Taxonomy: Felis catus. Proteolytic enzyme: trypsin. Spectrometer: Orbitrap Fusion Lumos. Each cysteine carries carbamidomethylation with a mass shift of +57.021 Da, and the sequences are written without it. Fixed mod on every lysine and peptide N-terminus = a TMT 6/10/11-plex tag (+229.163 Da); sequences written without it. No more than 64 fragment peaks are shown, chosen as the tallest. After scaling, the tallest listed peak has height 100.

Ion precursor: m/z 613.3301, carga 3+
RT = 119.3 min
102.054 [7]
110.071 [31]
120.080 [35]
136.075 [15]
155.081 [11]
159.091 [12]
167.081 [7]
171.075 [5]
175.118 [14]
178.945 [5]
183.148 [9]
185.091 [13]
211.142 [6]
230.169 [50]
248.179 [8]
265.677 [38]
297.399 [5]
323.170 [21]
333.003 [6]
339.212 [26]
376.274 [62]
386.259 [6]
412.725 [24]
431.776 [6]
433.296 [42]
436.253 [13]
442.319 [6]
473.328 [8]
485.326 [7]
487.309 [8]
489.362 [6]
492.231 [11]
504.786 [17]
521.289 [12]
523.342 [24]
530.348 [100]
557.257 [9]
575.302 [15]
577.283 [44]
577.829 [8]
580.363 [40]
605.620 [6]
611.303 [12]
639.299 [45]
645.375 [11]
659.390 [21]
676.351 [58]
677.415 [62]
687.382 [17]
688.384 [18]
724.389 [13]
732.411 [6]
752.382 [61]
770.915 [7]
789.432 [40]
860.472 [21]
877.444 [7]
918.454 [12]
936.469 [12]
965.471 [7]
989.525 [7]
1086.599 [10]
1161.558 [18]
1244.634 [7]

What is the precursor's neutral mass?
From (m/z − 1.00728) × 3 we get 1836.968 Da.

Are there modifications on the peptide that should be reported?
None to report.

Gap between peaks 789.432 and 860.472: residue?
The gap comes to 71.040. The residue that fits is alanine (A), residue mass 71.037.

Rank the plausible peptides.
  TMDVIAEGDPGFK (very high, 99%)

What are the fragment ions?
ion	m/z
y1	376.274
y4	677.415
b4	676.351
whole tag	230.169
b3	577.283
y3	580.363
b5	789.432
immonium F	120.080
y4(2+)	339.212
y2	523.342
b6	860.472
b9	1161.558
immonium E	102.054

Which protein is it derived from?
Family with sequence similarity 114 member A2 (FAM114A2, A0ABI7X1I5), residues 259 to 271.

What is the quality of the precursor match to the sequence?
By calculation the m/z is 613.3305, which means an error of -0.7 ppm.